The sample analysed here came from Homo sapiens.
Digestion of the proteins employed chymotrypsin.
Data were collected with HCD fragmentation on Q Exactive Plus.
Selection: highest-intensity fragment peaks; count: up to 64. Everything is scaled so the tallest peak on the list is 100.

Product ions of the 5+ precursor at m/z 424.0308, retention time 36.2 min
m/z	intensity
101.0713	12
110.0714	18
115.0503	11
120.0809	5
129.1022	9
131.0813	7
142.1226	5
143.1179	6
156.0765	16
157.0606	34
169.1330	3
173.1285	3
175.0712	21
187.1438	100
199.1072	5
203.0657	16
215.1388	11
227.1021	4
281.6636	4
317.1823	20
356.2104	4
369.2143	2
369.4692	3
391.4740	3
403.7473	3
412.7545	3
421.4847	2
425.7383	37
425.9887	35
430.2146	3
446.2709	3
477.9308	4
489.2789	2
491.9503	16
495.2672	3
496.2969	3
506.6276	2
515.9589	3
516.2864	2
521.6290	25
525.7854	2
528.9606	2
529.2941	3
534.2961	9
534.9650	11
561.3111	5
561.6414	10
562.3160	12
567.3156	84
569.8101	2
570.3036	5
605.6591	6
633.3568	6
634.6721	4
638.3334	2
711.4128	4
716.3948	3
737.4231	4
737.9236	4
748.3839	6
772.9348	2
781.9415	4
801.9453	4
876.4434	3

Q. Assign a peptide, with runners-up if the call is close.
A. TLSDPETRVKIQDAHRLH
Confidence: almost certain

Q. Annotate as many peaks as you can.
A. 187.1438 a2 | 567.3156 y14+++ | 175.0712 internal-SD-CO | 317.1823 y5++ | 110.0714 H immonium | 203.0657 internal-SD | 156.0765 y1 | 491.9503 y12+++ | 562.3160 y4 | 101.0713 Q immonium | 534.9650 y13+++ | 215.1388 b2 | 748.3839 y6 | 633.3568 y5 | 605.6591 y15+++ | 199.1072 internal-PE-CO | 227.1021 internal-PE | 711.4128 internal-PETRVK | 281.6636 y4++ | 801.9453 y13++ | 737.9236 y12++ isotope | 634.6721 y16+++ | 737.4231 y12++ | 876.4434 y7 | 430.2146 y7-NH3++ | 495.2672 y8++

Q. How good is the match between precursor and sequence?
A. Against the calculated m/z of 424.0310, the error is -0.4 ppm.

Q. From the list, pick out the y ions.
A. y1, y4, y5, y6, y7, y8, y12, y13, y14, y15 and y16.